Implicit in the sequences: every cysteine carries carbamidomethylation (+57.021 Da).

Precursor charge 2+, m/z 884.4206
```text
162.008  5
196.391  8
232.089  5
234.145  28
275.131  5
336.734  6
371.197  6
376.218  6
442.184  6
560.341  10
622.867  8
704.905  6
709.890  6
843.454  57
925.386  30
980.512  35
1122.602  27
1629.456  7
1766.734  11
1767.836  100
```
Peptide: AEGCEVAAHPADIAAASK, good, 90%
Mods: only the fixed ones; Molecular formula: C73H118N22O27S; Calculated mass: 1766.8257 Da; Mass error: +0.5 ppm; Explained intensity: 79%; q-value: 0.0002; Protein: Probable 3-hydroxyisobutyrate dehydrogenase, mitochondrial (B0250.5, Q9XTI0); Position in protein: 42-59; Organism: Caenorhabditis elegans; Residues whose order the peaks leave open: A1-V6, P10-D12, I13-A14, S17-K18
Peak annotations:
```text
162.008  5 (?)
196.391  8 (?)
232.089  5 (?)
234.145  28 (y2)
275.131  5 (?)
336.734  6 (?)
371.197  6 (?)
376.218  6 (y4)
442.184  6 (?)
560.341  10 (y6)
622.867  8 (?)
704.905  6 (?)
709.890  6 (?)
843.454  57 (y9)
925.386  30 (b9)
980.512  35 (y10)
1122.602  27 (y12)
1629.456  7 (?)
1766.734  11 (?)
1767.836  100 (prec)
```

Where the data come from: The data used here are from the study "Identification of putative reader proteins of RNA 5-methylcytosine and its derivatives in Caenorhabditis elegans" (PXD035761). Organism: Caenorhabditis elegans. Recorded for this sample: material: whole worm lysate, RNA bait pulldown; time: gravid adult; medium: NGM plates with E. coli HB101. Proteins were cut into peptides with trypsin. Instrument of acquisition: Q Exactive. Multiply charged fragments may be listed at their singly charged m/z, since the data were charge-deconvoluted.